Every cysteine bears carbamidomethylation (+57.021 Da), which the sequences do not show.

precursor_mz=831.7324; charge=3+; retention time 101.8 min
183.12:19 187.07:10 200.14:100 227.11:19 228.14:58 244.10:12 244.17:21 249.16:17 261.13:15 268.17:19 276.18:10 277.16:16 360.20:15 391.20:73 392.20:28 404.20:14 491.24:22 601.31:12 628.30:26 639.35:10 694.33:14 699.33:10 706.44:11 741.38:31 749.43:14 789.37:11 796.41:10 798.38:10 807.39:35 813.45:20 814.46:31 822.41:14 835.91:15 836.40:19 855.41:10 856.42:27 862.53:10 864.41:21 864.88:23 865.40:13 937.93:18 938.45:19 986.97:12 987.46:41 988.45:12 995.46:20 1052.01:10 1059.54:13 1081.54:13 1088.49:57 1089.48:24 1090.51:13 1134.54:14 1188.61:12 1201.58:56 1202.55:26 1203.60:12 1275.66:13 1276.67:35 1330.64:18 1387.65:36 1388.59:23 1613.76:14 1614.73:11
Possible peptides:
1) NLYLDFGGPEGELTMDLHSCPK (99%)
Modifications: only the fixed ones | Bonds covered: 17 of 21 | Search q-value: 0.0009 | Taxon: Homo sapiens | Precursor neutral mass: 2492.175 Da | Order not shown by the fragments: N1-L2, P9-E10, P21-K22
Identified fragments: 187.07 (internal-EG) | 200.14 (a2) | 227.11 (internal-PE) | 228.14 (b2) | 244.17 (y2) | 391.20 (b3) | 404.20 (y3) | 491.24 (y4) | 601.31 (b5-H2O) | 628.30 (y5) | 694.33 (y12^2) | 741.38 (y6) | 798.38 (y14-H2O^2) | 807.39 (y14^2) | 855.41 (y16-H2O^2) | 856.42 (y7) | 864.41 (y16^2) | 937.93 (y17^2) | 987.46 (y8) | 995.46 (y18^2) | 1052.01 (y19^2) | 1088.49 (y9) | 1201.58 (y10) | 1330.64 (y11) | 1387.65 (y12) | 1613.76 (y14)

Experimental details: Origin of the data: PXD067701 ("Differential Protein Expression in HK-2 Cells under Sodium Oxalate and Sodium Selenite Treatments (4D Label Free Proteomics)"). Sample species: Homo sapiens. Experimental condition: strain: HK-2; material: cells. The peptides come from proteins digested with trypsin. The mass spectrometer used was Q Exactive, with HCD as the fragmentation method.